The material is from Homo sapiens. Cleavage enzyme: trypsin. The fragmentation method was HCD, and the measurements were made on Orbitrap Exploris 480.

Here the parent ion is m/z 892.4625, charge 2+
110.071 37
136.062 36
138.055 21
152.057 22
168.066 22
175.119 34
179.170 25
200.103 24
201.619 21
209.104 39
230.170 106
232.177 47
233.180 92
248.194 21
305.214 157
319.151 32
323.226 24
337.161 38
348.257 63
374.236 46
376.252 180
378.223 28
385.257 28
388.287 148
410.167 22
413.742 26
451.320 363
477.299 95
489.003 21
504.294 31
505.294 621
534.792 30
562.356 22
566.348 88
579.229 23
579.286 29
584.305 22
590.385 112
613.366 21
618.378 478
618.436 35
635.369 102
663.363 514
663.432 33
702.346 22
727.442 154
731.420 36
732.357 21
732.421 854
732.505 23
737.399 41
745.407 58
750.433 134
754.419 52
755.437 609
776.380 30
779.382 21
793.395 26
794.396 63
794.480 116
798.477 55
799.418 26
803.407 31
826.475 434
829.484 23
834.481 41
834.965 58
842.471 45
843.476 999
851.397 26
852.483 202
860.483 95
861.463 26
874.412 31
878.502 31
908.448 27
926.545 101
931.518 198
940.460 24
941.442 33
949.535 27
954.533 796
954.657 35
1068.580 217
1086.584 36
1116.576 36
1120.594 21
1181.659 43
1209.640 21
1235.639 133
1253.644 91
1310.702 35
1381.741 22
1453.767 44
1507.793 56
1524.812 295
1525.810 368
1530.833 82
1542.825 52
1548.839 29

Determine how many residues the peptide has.
10 amino acid residues.

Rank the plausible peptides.
(tmtpro)-AEIHAQPS(ph)DK(tmtpro), confident

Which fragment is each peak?
y1+: 451.320
y2+: 566.348
b1+: 376.252
b2+: 505.294
b3+: 618.378
b4+: 755.437
b5+: 826.475
b5++: 413.742
b6+: 954.533
y3-H3PO4+: 635.369
y4-H3PO4+: 732.421
y5-H3PO4+: 860.483
y6-H3PO4+: 931.518
y7-H3PO4+: 1068.580
y7-H3PO4++: 534.792
y8-H3PO4+: 1181.659
y9-H3PO4+: 1310.702
b9-H3PO4+: 1235.639
a1+: 348.257
a2+: 477.299
a3+: 590.385
a4+: 727.442
a5+: 798.477
a6+: 926.545
parent-H3PO4++: 843.476
internal-AQ: 200.103
internal-HA: 209.104
internal-HAQ: 337.161
H immonium: 110.071
whole tag: 305.214

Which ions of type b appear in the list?
b1, b2, b3, b4, b5 and b6.

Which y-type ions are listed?
y1 and y2.